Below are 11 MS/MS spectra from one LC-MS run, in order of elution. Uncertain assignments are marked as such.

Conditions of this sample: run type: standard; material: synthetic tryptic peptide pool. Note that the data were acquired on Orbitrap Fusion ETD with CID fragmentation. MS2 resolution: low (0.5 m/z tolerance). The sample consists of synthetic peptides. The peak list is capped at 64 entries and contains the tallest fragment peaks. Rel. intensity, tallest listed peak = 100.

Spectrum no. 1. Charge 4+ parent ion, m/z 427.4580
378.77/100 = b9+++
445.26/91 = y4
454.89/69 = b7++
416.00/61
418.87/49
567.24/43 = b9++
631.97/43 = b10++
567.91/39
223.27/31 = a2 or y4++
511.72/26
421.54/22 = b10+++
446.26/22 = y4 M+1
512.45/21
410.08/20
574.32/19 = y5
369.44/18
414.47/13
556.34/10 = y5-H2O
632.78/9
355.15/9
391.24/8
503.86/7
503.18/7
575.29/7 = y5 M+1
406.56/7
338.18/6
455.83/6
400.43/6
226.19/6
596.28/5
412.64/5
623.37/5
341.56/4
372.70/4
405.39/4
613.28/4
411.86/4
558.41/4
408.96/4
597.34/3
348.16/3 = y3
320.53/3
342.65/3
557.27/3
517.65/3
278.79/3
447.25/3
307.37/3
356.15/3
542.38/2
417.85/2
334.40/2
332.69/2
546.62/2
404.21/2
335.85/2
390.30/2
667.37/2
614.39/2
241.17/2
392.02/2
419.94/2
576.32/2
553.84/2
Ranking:
1) HLEQRDEPQEPSNK | very strong, 99%
Chemical formula: C70H111N23O27; Calculated mass: 1705.8020 Da; Residues the ladder does not order: H1-E7, P8-Q9, S12-K14

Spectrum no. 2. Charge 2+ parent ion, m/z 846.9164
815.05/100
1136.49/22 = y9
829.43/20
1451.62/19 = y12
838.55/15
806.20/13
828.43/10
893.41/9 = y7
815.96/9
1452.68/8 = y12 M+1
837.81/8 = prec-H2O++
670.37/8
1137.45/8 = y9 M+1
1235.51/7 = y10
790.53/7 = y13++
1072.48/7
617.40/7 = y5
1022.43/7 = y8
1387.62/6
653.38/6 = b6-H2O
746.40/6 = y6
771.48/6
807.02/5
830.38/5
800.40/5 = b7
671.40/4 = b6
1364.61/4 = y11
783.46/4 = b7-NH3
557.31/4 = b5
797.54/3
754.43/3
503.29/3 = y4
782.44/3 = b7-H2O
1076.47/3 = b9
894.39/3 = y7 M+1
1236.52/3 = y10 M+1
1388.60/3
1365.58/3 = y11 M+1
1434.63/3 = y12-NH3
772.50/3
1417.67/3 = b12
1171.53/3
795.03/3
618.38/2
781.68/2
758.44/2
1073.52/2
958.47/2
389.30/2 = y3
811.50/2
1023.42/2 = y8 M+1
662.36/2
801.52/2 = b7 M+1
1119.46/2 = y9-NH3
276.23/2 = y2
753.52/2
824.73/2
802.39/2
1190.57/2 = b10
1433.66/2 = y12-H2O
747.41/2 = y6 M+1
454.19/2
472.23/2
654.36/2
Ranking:
1) LKSEVNEM(ox)ENNLTR | very strong, 99%
Chemical formula: C68H117N21O27S; Calculated mass: 1691.8148 Da; Residues the ladder does not order: T13-R14

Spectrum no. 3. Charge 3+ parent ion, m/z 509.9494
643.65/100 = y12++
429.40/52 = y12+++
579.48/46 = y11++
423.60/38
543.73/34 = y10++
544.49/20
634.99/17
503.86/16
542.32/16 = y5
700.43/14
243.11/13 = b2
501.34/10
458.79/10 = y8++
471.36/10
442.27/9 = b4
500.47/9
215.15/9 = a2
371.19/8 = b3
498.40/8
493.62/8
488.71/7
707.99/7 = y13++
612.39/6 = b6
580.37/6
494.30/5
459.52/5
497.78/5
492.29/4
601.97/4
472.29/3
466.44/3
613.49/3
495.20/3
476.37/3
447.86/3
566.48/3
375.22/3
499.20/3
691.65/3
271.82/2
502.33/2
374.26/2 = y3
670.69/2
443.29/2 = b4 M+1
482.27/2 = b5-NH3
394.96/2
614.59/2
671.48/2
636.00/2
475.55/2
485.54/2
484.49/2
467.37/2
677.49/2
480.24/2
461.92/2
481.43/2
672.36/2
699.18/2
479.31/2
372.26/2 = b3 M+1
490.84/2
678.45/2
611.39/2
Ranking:
1) LEQAGIKVM(ox)PAAQR | very strong, 99%
Chemical formula: C65H114N20O20S; Calculated mass: 1526.8239 Da; Residues the ladder does not order: G5-I6, K7-M9, P10-A11, A12-R14

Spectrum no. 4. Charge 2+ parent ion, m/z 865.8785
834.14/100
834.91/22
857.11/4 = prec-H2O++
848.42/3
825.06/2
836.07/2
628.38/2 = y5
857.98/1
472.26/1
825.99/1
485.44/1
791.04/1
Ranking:
1) (pyro)-QC(cam)LSPEEM(ox)ERAPER | weak, 60%
2) anything else | weak, 40%

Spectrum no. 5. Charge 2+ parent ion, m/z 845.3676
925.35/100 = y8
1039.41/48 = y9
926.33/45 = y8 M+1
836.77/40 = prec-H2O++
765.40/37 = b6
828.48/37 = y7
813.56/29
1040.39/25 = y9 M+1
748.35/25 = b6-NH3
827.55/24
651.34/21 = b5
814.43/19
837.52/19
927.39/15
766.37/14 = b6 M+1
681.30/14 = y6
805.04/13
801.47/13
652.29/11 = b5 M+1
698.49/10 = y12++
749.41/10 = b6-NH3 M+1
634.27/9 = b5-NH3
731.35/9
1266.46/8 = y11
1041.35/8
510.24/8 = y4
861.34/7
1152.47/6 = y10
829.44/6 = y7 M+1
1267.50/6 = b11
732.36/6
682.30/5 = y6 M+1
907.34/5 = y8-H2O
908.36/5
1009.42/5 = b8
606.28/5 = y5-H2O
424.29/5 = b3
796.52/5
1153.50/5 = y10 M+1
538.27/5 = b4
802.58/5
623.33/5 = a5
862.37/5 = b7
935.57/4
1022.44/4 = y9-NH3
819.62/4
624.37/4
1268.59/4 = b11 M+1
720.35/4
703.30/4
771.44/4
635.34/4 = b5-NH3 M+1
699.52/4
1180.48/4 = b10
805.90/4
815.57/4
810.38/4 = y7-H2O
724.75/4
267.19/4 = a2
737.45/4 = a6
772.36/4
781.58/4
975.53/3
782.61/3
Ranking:
1) FFENLNPM(ox)GNSM(ox)EK | very strong, 99%
Chemical formula: C72H108N18O25S2; Calculated mass: 1688.7174 Da; Residues the ladder does not order: G9-N10, M12-K14

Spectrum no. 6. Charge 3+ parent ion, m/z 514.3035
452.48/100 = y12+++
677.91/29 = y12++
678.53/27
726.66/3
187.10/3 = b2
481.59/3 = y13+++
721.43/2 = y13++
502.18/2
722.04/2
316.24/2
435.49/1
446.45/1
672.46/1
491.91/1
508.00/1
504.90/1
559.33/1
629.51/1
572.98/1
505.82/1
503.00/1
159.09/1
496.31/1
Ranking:
1) VSPLQKSEIVDVVK | strong, 90%
Chemical formula: C69H121N17O22; Calculated mass: 1539.8872 Da; Residues the ladder does not order: P3-K14

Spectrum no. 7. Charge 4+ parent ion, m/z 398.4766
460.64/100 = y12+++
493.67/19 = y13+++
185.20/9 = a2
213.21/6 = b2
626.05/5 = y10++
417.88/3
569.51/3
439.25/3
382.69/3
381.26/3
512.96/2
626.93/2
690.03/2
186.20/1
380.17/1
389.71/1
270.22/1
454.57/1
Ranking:
1) IVGALLHFGNM(ox)KFK | very strong, 98%
Chemical formula: C75H119N19O17S; Calculated mass: 1589.8752 Da; Residues the ladder does not order: G3-A4, L5-K14

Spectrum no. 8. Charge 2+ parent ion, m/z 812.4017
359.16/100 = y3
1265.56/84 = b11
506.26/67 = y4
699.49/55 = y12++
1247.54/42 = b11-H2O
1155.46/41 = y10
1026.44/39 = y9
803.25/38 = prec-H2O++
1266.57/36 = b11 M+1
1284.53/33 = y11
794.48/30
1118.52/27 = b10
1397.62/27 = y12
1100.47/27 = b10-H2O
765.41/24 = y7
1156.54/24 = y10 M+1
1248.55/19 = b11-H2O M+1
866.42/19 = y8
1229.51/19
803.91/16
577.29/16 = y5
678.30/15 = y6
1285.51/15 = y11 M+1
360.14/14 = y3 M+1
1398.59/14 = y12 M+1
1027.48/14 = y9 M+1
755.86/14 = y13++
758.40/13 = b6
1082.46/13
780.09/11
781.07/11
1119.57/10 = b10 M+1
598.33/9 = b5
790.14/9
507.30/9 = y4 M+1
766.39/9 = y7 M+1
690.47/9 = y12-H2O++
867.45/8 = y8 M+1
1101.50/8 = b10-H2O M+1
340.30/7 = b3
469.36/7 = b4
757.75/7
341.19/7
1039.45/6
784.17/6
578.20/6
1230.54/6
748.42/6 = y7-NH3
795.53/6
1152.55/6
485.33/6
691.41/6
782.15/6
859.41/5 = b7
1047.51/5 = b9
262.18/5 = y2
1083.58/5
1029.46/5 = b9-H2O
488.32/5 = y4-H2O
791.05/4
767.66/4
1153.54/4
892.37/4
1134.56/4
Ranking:
1) ILLEEC(cam)TSTAFPDK | very strong, 99%
Chemical formula: C71H114N16O25S; Calculated mass: 1622.7862 Da; Residues the ladder does not order: D13-K14

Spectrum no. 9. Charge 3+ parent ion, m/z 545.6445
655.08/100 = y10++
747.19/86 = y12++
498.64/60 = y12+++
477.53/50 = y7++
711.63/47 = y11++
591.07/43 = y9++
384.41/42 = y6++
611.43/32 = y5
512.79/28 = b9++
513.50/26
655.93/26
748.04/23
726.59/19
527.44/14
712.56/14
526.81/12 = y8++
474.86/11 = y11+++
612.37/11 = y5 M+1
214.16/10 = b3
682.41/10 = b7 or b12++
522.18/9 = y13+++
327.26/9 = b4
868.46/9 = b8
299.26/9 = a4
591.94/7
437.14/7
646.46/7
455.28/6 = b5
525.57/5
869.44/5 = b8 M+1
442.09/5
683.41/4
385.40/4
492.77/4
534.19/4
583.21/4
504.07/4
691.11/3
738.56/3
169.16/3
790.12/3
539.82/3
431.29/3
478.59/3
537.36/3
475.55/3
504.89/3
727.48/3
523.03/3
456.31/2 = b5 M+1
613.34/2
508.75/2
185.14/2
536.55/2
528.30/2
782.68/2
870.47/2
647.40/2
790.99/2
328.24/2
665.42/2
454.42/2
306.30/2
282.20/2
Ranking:
1) AAALQQVWRPEIPR | very strong, 99%
Chemical formula: C74H119N23O19; Calculated mass: 1633.9053 Da; Residues the ladder does not order: P10-R14

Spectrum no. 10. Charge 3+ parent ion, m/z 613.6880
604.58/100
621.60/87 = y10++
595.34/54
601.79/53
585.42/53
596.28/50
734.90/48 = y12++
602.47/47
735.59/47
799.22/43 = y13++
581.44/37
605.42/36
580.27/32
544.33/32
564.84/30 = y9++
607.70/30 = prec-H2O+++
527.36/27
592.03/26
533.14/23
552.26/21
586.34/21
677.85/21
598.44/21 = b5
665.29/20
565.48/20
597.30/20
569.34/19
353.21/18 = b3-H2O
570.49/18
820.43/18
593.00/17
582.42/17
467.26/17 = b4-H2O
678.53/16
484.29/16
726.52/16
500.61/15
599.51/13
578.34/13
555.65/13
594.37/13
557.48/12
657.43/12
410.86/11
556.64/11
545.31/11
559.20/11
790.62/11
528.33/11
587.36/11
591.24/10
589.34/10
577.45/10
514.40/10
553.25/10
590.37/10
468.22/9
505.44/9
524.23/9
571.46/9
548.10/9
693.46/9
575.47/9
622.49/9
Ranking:
1) ELQNLIQELQQARKK | strong, 90%
Chemical formula: C79H139N25O25; Calculated mass: 1838.0374 Da; Residues the ladder does not order: E1-L2, N4-L5, Q7-K15

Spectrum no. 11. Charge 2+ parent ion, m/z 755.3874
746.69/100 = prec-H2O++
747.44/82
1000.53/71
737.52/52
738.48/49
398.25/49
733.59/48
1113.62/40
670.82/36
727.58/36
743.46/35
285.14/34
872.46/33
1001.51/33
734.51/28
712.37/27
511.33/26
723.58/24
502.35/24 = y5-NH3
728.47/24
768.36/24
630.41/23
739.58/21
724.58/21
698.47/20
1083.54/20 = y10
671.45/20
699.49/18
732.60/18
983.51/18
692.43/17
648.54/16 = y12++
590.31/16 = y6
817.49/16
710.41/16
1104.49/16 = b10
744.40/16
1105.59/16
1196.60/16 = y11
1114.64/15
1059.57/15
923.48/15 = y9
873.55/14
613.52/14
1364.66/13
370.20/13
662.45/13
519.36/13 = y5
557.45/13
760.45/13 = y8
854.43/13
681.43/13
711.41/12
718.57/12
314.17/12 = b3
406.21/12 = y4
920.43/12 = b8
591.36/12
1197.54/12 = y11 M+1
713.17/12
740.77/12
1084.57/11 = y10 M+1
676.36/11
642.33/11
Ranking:
1) DVVLC(cam)YGIALGSDK | very strong, 99%
Chemical formula: C66H108N16O22S; Calculated mass: 1508.7545 Da; Residues the ladder does not order: D1-V2, G7-I8, G11-K14